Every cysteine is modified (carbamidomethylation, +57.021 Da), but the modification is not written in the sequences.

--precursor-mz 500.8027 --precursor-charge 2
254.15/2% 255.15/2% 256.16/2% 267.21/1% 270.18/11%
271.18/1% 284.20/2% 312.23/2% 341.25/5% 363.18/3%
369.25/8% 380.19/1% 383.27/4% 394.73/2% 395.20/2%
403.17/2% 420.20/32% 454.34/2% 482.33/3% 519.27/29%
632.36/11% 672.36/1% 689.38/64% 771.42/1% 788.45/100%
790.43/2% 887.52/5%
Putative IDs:
1. LVVGLVGMGR: 99%
Modifications: none; Molecular formula: C44H81N13O11S; Mass error: +0.9 ppm; Share of listed intensity explained: 93%; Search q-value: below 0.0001; Protein's organism: Myxococcus xanthus; Precursor neutral mass: 999.591 Da; Stretches of unproven order: M8-R10
Assignments:
- 788.45: y8
- 689.38: y7
- 420.20: y4
- 519.27: y5
- 632.36: y6
- 270.18: VGL internal
- 369.25: b4
- 887.52: y9
- 341.25: a4
- 482.33: b5
- 363.18: y3
- 312.23: b3
- 454.34: a5
- 394.73: y8++
- 403.17: y4-NH3
- 771.42: y8-NH3
- 672.36: y7-NH3

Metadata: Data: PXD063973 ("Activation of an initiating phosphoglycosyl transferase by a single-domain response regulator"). The sample was obtained from Myxococcus xanthus DK 1622. The proteins were cleaved with trypsin. Instrument: Orbitrap Exploris 480, HCD.